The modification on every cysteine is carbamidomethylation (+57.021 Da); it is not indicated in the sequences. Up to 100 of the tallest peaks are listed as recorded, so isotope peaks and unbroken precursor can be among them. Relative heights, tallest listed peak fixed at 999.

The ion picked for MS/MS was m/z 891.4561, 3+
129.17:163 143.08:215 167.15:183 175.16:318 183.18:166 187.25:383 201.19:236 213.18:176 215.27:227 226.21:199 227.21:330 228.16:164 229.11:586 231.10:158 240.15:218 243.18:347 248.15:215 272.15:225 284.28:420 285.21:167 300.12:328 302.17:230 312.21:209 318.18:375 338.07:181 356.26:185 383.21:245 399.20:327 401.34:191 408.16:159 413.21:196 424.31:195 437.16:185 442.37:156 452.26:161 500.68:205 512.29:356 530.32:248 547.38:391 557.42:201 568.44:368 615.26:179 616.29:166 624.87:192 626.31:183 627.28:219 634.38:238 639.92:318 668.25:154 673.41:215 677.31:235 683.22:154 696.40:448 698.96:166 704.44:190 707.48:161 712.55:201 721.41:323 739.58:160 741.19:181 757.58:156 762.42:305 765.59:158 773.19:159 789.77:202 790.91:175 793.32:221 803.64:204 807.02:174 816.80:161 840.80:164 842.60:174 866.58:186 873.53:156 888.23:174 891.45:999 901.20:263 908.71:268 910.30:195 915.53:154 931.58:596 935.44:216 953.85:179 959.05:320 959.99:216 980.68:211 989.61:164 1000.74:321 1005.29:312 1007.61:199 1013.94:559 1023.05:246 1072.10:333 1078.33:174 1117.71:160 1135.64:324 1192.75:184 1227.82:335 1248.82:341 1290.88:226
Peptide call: ELLVSQHTVQLVGGLS[Phospho]PLSSPSDTK (firm)
Mods: phosphorylation on S16
Precursor error: -0.2 ppm
Intensity explained: 18%
Species: Homo sapiens
Observed mass: 2671.346 Da
Stretches of unproven order: E1-L2, V4-V9, V12-S16, P17-L18, P21-D23, T24-K25
Matched peaks:
248.15 → y2
547.38 → y5
634.38 → y6
721.41 → y7
931.58 → y9
773.19 → y22+++
243.18 → b2
356.26 → b3
1007.61 → b9
1135.64 → b10
568.44 → b10++
1248.82 → b11
129.17 → y1-H2O
989.61 → b9-H2O
1117.71 → b10-H2O
215.27 → a2

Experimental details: The sample was sourced from Homo sapiens. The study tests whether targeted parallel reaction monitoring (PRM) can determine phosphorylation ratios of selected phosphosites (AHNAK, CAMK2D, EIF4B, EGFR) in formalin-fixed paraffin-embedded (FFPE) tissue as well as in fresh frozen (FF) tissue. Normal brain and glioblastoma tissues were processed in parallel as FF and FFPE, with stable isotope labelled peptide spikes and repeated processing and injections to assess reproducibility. The sample: material: formalin-fixed paraffin-embedded brain tissue; clinical group: glioblastoma multiforme. The measurements were made on Orbitrap Fusion Lumos. Fragment tolerance: 0.5 m/z.